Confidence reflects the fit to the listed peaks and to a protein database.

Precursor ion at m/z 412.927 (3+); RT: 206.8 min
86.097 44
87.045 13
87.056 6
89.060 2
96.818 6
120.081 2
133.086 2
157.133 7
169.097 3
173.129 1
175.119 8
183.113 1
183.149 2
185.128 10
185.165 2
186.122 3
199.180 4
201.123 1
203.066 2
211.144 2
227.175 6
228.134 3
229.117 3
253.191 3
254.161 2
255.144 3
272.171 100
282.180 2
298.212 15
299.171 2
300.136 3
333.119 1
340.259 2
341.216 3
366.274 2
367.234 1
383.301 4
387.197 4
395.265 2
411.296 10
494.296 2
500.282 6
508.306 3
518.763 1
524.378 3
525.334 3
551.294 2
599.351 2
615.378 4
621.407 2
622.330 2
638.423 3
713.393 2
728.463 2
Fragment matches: y1 = 175.12; y2 = 272.17; y3 = 387.20; y4 = 500.28; y5 = 599.35; y6 = 713.39; b2 = 185.13; b3 = 298.21; b4 = 411.30; b5 = 524.38; b6 = 638.42; y2-H2O = 254.16; y2-NH3 = 255.14; a2 = 157.13; a4 = 383.30; LL-CO internal = 199.18; ID-CO internal = 201.12; LL internal = 227.18; LN internal = 228.13; ID internal = 229.12; LLL internal = 340.26; LLN internal = 341.22; imm(L/I) = 86.10; imm(N) = 87.06
Best candidate: LALLLNVIDPR [very strong]
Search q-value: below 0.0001

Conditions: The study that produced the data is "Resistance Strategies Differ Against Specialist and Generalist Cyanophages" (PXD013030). Conditions of this sample: organism: Synechococcus; treatment: uninfected. Protein digestion was performed with trypsin. Data were collected with HCD fragmentation on Q Exactive.